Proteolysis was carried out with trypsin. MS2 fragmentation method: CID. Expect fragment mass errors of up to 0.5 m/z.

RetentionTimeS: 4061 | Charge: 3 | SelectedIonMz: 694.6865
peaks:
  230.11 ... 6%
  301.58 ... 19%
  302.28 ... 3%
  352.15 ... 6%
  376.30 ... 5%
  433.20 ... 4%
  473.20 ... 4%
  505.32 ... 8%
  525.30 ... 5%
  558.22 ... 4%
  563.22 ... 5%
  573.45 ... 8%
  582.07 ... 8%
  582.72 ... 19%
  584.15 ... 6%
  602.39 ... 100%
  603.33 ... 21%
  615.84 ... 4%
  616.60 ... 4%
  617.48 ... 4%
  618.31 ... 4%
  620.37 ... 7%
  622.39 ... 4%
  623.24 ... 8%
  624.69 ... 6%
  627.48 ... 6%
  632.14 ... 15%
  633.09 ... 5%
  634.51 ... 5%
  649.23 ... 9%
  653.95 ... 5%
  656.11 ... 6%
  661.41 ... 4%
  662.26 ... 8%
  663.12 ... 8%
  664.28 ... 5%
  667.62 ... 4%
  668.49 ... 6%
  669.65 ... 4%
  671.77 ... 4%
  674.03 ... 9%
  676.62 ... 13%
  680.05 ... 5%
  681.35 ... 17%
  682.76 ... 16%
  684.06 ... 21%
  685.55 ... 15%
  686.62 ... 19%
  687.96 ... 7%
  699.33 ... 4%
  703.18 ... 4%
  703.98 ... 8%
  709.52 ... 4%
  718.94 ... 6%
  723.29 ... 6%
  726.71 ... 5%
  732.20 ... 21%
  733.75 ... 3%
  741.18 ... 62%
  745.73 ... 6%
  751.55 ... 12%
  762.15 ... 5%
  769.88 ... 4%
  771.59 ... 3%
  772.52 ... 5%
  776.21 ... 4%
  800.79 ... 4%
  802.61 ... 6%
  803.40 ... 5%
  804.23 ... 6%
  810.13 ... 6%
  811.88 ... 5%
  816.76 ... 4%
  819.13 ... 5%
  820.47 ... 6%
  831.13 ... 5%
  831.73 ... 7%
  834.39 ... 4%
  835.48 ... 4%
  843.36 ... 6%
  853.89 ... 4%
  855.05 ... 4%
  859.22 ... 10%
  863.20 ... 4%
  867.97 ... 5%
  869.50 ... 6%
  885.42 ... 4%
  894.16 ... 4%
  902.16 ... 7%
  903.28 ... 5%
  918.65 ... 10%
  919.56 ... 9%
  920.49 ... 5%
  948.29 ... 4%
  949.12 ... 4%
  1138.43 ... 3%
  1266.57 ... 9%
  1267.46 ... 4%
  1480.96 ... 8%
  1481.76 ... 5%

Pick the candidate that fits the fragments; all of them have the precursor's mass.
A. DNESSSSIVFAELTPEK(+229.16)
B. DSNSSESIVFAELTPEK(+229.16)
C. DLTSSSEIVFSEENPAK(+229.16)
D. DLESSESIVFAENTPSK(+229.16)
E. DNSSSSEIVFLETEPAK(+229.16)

Candidate A. Per candidate, the matched b and y ions number 19 for A, 17 for B, 1 for C, 6 for D and 8 for E.

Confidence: secure, 99%
Peak assignments: 602.39 (y3); 741.18 (b14^2); 732.20 (y11^2 or b14-H2O^2); 603.33 (y3 M+1); 301.58 (y3^2 or b6-H2O^2); 582.72 (y8^2); 681.35 (b13-H2O^2); 632.14 (y9^2); 1266.57 (b12); 505.32 (y2); 620.37 (b6); 820.47 (b8); 230.11 (b2); 819.13 (y13^2); 376.30 (y1); 1267.46 (b12 M+1)